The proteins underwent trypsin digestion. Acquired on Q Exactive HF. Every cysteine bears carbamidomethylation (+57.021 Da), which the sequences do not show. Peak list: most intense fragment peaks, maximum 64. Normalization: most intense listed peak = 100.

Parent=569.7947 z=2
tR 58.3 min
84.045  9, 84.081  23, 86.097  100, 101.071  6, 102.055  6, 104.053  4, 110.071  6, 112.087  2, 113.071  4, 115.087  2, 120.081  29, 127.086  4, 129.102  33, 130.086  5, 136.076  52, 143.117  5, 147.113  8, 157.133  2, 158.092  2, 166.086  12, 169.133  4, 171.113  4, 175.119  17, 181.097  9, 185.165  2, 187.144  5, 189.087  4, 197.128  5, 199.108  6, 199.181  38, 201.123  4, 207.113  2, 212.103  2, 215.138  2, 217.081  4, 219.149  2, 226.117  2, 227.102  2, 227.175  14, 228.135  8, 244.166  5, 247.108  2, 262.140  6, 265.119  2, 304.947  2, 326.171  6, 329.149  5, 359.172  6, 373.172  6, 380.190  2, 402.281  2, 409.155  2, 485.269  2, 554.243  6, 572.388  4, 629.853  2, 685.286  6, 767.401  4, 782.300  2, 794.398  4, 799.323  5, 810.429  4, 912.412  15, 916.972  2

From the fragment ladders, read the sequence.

The precursor ion (m/z 569.7947, charge 2+) has a neutral mass of 1137.575 Da.

Stepping through the y ions from the C-terminus, beginning from water plus a proton (19.018):
y1 147.113: +128.095 = K
y2 262.140: +115.027 = D
y4 554.243: +292.103 = a gap, perhaps E + Y
y5 685.286: +131.043 = M
y6 799.323: +114.037 = N
y7 912.412: +113.089 = L/I
Delta (MH+ - last y): 226.17 = a mass that would fit L/I + L/I

Sequence with mass gaps: <226.17>LNM<292.103>DK. L is written for L/I.

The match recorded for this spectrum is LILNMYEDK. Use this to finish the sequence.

- LI: calculated 226.168, observed 226.17
- YE: calculated 292.106, observed 292.103
Peptide mass: 1137.574 Da (calculated).

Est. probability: 0.99
Identified fragments: 147.113: y1; 262.140: y2; 554.243: y4; 685.286: y5; 799.323: y6; 912.412: y7; 227.175: b2; 129.102: y1-H2O; 130.086: y1-NH3; 373.172: y3-H2O; 782.300: y6-NH3; 199.181: a2; 228.135: int(LN); 359.172: int(LNM); 409.155: int(NMY); 84.045: imm. E-H2O; 84.081: imm. K-NH3; 86.097: imm. L/I; 102.055: imm. E; 104.053: imm. M; 136.076: imm. Y